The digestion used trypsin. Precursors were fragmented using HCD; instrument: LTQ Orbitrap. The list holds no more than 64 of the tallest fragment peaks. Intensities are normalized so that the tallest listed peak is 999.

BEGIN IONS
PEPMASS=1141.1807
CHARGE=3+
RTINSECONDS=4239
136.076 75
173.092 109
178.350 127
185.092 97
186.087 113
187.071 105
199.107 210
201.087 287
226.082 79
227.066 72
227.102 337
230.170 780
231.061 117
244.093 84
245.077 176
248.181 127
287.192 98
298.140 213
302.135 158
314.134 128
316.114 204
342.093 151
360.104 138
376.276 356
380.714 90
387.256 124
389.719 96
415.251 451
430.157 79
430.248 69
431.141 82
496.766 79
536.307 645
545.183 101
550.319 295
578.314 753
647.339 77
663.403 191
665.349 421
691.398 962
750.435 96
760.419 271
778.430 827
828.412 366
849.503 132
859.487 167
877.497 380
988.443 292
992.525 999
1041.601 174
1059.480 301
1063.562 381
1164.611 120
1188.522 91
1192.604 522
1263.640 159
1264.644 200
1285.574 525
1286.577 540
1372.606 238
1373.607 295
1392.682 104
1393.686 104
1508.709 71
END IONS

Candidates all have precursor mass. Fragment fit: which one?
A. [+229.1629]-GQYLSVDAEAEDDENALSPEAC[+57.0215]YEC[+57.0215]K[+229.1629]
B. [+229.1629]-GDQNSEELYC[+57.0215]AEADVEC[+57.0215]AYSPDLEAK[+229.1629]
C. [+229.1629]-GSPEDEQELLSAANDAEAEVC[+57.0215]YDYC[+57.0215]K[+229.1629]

Answer: A

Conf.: confident, 99%
Peaks accounted for: 376.276 is y1; 536.307 is y2; 665.349 is y3; 828.412 is y4; 988.443 is y5; 1059.480 is y6; 1188.522 is y7; 1285.574 is y8; 1372.606 is y9; 287.192 is b1; 415.251 is b2; 578.314 is b3; 691.398 is b4; 778.430 is b5; 877.497 is b6; 992.525 is b7; 1063.562 is b8; 1192.604 is b9; 1263.640 is b10; 1392.682 is b11; 647.339 is y3-H2O; 760.419 is b5-H2O; 859.487 is b6-H2O; 387.256 is a2; 550.319 is a3; 663.403 is a4; 750.435 is a5; 849.503 is a6; 1164.611 is a9; 173.092 is internal-AE-CO; 185.092 is internal-SP; 186.087 is internal-NA; 187.071 is internal-DA; 199.107 is internal-PE-CO; 201.087 is internal-AE; 226.082 is internal-EN-H2O; 227.066 is internal-ED-H2O; 227.102 is internal-PE; 231.061 is internal-DD; 244.093 is internal-EN; 245.077 is internal-ED; 298.140 is internal-PEA; 302.135 is internal-SVD; 314.134 is internal-SPE; 316.114 is internal-DAE; 342.093 is internal-EDD-H2O; 360.104 is internal-EDD; 430.157 is internal-DENA; 431.141 is internal-AEDD; 136.076 is imm(Y); 230.170 is whole tag; 1264.644 is b10 isotope; 1286.577 is y8 isotope; 1373.607 is y9 isotope; 1393.686 is b11 isotope